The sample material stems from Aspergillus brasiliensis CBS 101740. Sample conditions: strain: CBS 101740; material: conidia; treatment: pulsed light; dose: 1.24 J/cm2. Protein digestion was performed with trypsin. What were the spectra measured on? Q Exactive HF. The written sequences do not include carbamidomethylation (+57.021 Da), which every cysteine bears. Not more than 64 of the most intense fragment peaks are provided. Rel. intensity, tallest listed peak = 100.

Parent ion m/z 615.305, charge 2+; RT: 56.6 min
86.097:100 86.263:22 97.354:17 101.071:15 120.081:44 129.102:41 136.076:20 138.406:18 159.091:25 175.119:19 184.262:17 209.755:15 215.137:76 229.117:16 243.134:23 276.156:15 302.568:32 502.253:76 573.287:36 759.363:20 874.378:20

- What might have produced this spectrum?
  EILDWAPEEK [0.99]

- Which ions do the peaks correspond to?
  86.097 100 Imm-L/I
86.263 22 unknown
97.354 17 unknown
101.071 15 unknown
120.081 44 unknown
129.102 41 y1-H2O
136.076 20 unknown
138.406 18 unknown
159.091 25 Imm-W
175.119 19 unknown
184.262 17 unknown
209.755 15 unknown
215.137 76 a2
229.117 16 internal LD
243.134 23 b2
276.156 15 y2
302.568 32 unknown
502.253 76 y4
573.287 36 y5
759.363 20 y6
874.378 20 y7

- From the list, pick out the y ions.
  y2, y4, y5, y6 and y7.

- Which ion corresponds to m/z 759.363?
  Peak at m/z 759.363, assigned y6: the last 6 residues (WAPEEK), charge 1+.

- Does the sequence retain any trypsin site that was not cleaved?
  No.

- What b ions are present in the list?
  b2.